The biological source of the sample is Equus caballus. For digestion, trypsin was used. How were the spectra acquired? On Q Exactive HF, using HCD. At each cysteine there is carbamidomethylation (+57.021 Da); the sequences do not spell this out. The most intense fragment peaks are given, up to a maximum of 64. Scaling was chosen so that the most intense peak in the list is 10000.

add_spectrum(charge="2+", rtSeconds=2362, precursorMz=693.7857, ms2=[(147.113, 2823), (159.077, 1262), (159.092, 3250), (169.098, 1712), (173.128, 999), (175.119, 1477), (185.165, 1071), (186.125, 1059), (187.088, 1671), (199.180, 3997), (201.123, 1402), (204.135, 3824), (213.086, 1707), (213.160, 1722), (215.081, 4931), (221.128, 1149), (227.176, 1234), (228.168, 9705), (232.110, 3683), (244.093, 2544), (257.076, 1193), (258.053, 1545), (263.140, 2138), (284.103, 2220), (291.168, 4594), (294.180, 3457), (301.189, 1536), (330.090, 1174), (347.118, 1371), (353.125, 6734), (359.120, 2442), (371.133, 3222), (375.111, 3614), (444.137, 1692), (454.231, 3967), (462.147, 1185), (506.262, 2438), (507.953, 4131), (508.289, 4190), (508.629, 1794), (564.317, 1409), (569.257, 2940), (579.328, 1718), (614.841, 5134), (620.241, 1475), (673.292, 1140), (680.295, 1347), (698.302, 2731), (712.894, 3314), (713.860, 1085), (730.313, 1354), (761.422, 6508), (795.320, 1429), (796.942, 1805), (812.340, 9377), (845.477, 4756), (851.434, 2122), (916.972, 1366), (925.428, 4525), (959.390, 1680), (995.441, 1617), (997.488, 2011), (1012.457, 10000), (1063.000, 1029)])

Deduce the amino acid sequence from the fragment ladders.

At charge 2+, a precursor m/z of 693.7857 gives a neutral mass of 1385.557 Da.

y series, C-terminal end first, starting from the mass of water plus a proton (19.018):
y1 147.113: +128.095 = K
y2 204.135: +57.022 = G
y3 291.168: +87.033 = S
y4 454.231: +163.063 = Y
y5 569.257: +115.026 = D
y6 698.302: +129.045 = E
y7 812.340: +114.038 = N
y8 925.428: +113.088 = L/I
y9 1012.457: +87.029 = S
Delta (MH+ - last y): 374.11 = residues not identified by this step

From the N-terminus, the b series, with one proton (1.007) as its origin:
b1 215.081: +214.074 = W with the terminal +27.99
b2 375.111: +160.030 = C(+57.02)
b3 462.147: +87.036 = S

The matching peptide is [+27.9949]-WCSLNEDYSGK; 1385.556 Da is its calculated mass. The ladders do not distinguish L from I.

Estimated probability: 0.90
Peak annotations: 147.11 [y1] | 204.14 [y2] | 291.17 [y3] | 454.23 [y4] | 569.26 [y5] | 698.30 [y6] | 812.34 [y7] | 925.43 [y8] | 1012.46 [y9] | 215.08 [b1] | 375.11 [b2] | 462.15 [b3] | 186.13 [y2-H2O] | 680.30 [y6-H2O] | 795.32 [y7-NH3] | 995.44 [y9-NH3] | 444.14 [b3-H2O] | 187.09 [a1] | 347.12 [a2] | 359.12 [int(NED)] | 159.09 [imm W]